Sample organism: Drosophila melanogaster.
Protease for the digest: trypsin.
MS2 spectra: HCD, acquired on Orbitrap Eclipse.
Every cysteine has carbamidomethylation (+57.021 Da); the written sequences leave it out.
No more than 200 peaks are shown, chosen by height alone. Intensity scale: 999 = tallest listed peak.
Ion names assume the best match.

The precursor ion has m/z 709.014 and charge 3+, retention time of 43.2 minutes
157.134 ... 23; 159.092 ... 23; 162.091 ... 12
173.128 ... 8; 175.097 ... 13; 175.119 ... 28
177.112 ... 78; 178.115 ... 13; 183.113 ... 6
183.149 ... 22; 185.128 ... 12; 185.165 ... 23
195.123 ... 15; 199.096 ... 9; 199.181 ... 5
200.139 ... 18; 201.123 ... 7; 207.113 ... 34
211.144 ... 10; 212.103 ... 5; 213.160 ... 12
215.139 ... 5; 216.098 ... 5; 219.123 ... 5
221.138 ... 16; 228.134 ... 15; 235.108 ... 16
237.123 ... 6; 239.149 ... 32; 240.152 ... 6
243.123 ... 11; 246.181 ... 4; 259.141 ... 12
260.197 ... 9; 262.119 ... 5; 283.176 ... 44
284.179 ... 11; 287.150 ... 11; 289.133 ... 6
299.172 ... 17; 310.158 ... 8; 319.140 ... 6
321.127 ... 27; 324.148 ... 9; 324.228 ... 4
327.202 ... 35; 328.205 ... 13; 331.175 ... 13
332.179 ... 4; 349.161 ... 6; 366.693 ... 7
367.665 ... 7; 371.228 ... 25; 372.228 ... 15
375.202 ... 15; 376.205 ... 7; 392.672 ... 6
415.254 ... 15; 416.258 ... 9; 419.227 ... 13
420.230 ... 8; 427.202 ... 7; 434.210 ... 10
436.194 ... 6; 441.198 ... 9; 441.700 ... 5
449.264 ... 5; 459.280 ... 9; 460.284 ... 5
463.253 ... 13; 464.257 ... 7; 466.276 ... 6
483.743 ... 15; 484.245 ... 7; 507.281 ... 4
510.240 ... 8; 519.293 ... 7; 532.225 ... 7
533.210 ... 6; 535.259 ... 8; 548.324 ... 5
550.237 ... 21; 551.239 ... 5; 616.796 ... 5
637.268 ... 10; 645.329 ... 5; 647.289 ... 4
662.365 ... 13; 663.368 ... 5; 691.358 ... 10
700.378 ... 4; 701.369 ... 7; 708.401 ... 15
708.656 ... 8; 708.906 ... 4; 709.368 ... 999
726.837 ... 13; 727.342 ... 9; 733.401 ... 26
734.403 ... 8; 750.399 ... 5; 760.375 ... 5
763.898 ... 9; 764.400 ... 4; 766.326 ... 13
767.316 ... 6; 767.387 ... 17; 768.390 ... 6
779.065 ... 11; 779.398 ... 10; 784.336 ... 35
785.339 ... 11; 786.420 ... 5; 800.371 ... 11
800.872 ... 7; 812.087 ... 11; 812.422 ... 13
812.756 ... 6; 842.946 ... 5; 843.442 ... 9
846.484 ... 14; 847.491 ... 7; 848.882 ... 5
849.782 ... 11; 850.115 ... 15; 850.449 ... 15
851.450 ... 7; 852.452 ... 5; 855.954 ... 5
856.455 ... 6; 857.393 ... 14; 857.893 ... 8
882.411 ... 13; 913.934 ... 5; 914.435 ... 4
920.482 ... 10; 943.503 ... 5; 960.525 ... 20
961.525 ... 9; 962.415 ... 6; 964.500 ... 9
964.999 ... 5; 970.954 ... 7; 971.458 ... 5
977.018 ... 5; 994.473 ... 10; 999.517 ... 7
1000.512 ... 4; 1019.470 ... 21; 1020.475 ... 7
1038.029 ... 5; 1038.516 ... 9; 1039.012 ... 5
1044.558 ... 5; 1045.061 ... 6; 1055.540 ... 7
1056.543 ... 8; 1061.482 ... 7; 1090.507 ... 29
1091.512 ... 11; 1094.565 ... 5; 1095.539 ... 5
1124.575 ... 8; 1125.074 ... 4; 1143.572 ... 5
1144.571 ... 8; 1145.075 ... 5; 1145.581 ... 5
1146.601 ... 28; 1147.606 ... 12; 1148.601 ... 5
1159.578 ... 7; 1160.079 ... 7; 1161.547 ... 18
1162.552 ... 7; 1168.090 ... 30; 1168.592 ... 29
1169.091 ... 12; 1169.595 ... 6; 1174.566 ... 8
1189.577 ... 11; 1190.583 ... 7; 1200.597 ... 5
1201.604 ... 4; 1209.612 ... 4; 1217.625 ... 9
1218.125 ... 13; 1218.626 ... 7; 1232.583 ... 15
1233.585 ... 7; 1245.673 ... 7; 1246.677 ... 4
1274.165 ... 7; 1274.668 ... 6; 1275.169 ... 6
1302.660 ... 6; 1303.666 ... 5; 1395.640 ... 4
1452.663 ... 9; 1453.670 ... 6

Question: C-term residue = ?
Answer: R (arginine).

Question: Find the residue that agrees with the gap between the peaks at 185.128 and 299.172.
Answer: gap=114.044; residue=asparagine (N); residue mass=114.043

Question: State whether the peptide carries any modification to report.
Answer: No modifications to list.

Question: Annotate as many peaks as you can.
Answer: 175.119 = y1 | 767.387 = y6 | 882.411 = y7 | 1019.470 = y8 | 510.240 = y8 2+ | 1090.507 = y9 | 1161.547 = y10 | 1232.583 = y11 | 616.796 = y11 2+ | 1395.640 = y12 | 1452.663 = y13 | 726.837 = y13 2+ | 800.371 = y14 2+ | 857.393 = y15 2+ | 913.934 = y16 2+ | 970.954 = y17 2+ | 185.128 = b2 | 299.172 = b3 | 848.882 = y15-NH3 2+ | 157.134 = a2 | 727.342 = y13 2+ isotope | 768.390 = y6 isotope | 800.872 = y14 2+ isotope | 857.893 = y15 2+ isotope | 914.435 = y16 2+ isotope | 971.458 = y17 2+ isotope | 1020.475 = y8 isotope | 1091.512 = y9 isotope | 1162.552 = y10 isotope | 1233.585 = y11 isotope | 1453.670 = y13 isotope

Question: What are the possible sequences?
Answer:
* AININFGYAAAHDGVCYLR, very high, 99%
Looks chimeric with: FSPNHSNPIIVSCGWDRTVKVWNLANCKLK (5+), giving 235.108 = b2 | 260.197 = y2 | 548.324 = y4 | 662.365 = y5 | 733.401 = y6 | 784.336 = b7 | 846.484 = y7 | 960.525 = y8 | 994.473 = b9 | 1146.601 = y9 | 1245.673 = y10